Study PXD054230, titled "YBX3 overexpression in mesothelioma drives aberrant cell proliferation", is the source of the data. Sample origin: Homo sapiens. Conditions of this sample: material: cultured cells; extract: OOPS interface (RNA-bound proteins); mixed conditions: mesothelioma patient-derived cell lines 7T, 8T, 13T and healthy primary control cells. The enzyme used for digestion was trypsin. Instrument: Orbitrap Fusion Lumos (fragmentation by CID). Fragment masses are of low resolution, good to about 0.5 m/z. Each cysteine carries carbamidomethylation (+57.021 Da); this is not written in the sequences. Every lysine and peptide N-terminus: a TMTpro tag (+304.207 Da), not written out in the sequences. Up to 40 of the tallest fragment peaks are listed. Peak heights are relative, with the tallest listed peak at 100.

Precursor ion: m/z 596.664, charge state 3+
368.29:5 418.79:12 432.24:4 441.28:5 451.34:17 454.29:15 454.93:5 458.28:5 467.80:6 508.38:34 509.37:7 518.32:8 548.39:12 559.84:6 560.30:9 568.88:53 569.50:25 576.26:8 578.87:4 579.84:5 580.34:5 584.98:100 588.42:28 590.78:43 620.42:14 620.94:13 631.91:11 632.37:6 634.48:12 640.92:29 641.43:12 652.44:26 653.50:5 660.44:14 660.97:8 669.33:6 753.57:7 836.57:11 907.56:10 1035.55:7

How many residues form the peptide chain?
The peptide has 12 residues.

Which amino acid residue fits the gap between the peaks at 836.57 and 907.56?
Gap: 70.99 | Match: alanine (A) | Residue mass: 71.04

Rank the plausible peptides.
DM[Oxidation]VGIAQTGSGK
Chance of being right: 99%
Next best: -

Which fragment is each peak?
418.79 = b5^2+ | 441.28 = y6^2+ | 451.34 = y1 | 454.29 = b6^2+ | 467.80 = y7-H2O^2+ | 508.38 = y2 | 518.32 = b7^2+ | 559.84 = b8-H2O^2+ | 568.88 = b8^2+ | 588.42 = b9-H2O^2+ | 590.78 = precursor-H2O^3+ | 631.91 = b10-H2O^2+ | 634.48 = y4-H2O | 640.92 = b10^2+ | 652.44 = y4 | 653.50 = y4 isotope | 660.44 = b11-H2O^2+ | 669.33 = b11^2+ | 753.57 = y5 | 836.57 = b5 | 907.56 = b6 | 1035.55 = b7